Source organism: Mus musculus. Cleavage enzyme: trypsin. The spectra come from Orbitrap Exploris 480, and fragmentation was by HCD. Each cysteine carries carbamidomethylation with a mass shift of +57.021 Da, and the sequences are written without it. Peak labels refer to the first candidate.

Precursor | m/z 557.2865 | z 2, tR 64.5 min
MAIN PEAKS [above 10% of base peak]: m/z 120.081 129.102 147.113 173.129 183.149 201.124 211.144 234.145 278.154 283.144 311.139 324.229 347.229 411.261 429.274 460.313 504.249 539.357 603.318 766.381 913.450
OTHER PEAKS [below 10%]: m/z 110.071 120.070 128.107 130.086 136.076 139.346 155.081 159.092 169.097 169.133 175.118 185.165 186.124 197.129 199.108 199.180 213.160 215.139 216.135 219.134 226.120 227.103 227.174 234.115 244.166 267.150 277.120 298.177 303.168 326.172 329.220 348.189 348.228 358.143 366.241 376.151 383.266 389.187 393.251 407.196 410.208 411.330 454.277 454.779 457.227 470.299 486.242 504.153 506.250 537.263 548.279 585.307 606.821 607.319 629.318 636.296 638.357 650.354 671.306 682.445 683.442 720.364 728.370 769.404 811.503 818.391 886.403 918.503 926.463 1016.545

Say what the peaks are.
147.113	y1 +K
278.154	y2 +M
407.196	y3 +E
504.249	y4 +P
603.318	y5 +V
766.381	y6 +Y
913.450	y7 +F
457.227	y7++
201.124	b2 +SI
348.189	b3 +F
129.102	y1-H2O
130.086	y1-NH3
389.187	y3-H2O
486.242	y4-H2O
585.307	y5-H2O
173.129	a2
548.279	p-H2O++
326.172	int. VPE
358.143	int. PEM
410.208	int. FYV
120.081	imm(F)
136.076	imm(Y)

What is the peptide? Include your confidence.
1) SIFYVPEMK (99%)

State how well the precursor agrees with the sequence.
The deviation from the calculated m/z of 557.2861 is +0.7 ppm.

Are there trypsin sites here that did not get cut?
No missed cleavages.

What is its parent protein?
Heat shock protein 75 kDa, mitochondrial (Trap1, Q9CQN1), residues 343 to 351.

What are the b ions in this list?
b2 and b3.